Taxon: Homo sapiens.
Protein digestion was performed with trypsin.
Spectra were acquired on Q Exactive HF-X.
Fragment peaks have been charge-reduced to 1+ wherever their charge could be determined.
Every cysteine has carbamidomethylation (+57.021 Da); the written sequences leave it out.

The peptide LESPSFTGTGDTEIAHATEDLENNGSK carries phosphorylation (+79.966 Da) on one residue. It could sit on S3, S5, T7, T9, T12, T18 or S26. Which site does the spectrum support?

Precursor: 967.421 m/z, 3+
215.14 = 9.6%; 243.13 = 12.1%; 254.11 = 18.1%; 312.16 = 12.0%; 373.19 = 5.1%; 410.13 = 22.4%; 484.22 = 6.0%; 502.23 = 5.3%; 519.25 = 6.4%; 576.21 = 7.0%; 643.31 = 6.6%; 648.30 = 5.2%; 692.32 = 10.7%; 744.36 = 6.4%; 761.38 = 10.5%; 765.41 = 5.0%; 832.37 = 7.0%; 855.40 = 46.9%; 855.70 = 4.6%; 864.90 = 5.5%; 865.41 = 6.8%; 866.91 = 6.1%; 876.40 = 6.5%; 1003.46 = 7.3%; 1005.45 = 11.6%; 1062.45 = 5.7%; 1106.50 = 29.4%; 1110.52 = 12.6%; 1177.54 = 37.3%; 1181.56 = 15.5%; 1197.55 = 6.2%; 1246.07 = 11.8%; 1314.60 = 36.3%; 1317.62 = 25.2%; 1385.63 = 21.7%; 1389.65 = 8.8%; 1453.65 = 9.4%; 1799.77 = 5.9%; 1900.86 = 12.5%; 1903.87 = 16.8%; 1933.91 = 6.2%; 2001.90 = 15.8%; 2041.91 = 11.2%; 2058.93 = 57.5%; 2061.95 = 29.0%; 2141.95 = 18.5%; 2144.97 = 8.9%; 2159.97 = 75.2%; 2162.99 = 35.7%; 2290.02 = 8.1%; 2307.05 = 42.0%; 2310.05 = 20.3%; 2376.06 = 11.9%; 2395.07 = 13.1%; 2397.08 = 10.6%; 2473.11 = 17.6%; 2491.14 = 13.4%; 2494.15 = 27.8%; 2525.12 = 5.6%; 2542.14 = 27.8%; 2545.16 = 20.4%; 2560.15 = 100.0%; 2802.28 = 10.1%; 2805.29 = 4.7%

For b3 at 410.13, y24^2 at 1246.07 and y24 at 2491.14, S3 gives a match and placement on S5 gives none. Take b3 at 410.13, y21 at 2159.97 and y22 at 2307.05: this evidence fits S3 and not T7. The site that agrees with y20 at 2058.93, y21 at 2159.97 and y22 at 2307.05 is S3 and not T9. The peptide is LES(ph)PSFTGTGDTEIAHATEDLENNGSK; the site is S3.

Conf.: confident
Ion assignments: 519.25 (y5) | 648.30 (y6) | 761.38 (y7) | 876.40 (y8) | 1005.45 (y9) | 1106.50 (y10) | 1177.54 (y11) | 1314.60 (y12) | 1385.63 (y13) | 864.90 (y16^2) | 1900.86 (y18) | 2001.90 (y19) | 2058.93 (y20) | 2159.97 (y21) | 2307.05 (y22) | 2491.14 (y24) | 1246.07 (y24^2) | 243.13 (b2) | 410.13 (b3) | 502.23 (y5-NH3) | 2141.95 (y21-H2O) | 2290.02 (y22-NH3) | 2376.06 (y23-H2O) | 2473.11 (y24-H2O) | 2560.15 (y25-H3PO4) | 312.16 (b3-H3PO4) | 576.21 (b5-H2O) | 643.31 (b6-H3PO4) | 744.36 (b7-H3PO4) | 2041.91 (b20-H3PO4) | 215.14 (a2) | 865.41 (y16^2+i)